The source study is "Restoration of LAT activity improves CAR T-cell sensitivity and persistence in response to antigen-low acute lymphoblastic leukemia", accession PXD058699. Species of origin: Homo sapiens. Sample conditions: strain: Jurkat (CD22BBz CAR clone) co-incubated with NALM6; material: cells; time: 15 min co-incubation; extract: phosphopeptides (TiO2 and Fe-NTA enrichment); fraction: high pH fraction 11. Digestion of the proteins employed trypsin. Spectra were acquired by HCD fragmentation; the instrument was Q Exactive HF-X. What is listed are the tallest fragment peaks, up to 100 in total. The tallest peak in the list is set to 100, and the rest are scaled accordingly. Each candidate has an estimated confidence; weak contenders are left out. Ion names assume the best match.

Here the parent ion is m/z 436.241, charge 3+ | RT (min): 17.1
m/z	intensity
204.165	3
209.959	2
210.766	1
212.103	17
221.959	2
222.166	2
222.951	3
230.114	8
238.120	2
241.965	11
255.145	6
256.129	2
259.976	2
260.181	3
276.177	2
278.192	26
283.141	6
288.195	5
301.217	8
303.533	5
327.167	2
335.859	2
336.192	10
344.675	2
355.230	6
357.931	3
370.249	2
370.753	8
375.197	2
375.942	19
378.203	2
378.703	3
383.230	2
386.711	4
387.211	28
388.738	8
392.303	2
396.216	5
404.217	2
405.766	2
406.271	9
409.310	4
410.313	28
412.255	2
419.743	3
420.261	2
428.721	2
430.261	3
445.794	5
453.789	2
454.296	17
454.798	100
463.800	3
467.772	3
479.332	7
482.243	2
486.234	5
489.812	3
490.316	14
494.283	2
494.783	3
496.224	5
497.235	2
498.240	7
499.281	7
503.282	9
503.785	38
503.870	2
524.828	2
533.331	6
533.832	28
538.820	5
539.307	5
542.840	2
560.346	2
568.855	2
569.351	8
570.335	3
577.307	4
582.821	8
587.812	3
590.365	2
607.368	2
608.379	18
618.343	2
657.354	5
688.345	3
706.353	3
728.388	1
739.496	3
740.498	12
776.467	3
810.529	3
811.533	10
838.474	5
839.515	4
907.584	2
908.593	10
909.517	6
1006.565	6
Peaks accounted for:
* 410.313 = y3
* 577.307 = y4
* 706.353 = y5
* 838.474 = y6
* 419.743 = y6++
* 909.517 = y7
* 1006.565 = y8
* 503.785 = y8++
* 539.307 = y9++
* 582.821 = y10++
* 618.343 = y11++
* 230.114 = b3
* 392.303 = y3-H2O
* 479.332 = y4-H3PO4
* 608.379 = y5-H3PO4
* 688.345 = y5-H2O
* 344.675 = y5-H2O++
* 740.498 = y6-H3PO4
* 370.753 = y6-H3PO4++
* 811.533 = y7-H3PO4
* 406.271 = y7-H3PO4++
* 908.593 = y8-H3PO4
* 454.798 = y8-H3PO4++
* 494.783 = y8-H2O++
* 490.316 = y9-H3PO4++
* 533.832 = y10-H3PO4++
* 569.351 = y11-H3PO4++
* 212.103 = b3-H2O
* 283.141 = b4-H2O
* 204.165 = internal AK(+4.03)
* 238.120 = internal SAP-H2O
* 256.129 = internal SAP
* 260.181 = internal PR(+6.02)
* 301.217 = internal PAK(+4.03)
* 327.167 = internal ASAP
* 430.261 = internal PAK(+4.03)E
Likeliest peptide: AASAPAK(+4.03)ES(+79.97)PR(+6.02)K(+4.03)
Confidence: almost certain
Next best: none in contention
PTMs: a SILAC label on K7, phosphorylation on S9, a heavy SILAC label on R11 and a SILAC label on K12
Monoisotopic mass: 1305.6989 Da
Share of listed intensity explained: 57%
Bond coverage: 9 of 11
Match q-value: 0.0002
Protein's organism: Homo sapiens
Precursor neutral mass: 1305.701 Da
Residues the ladder does not order: P10-K12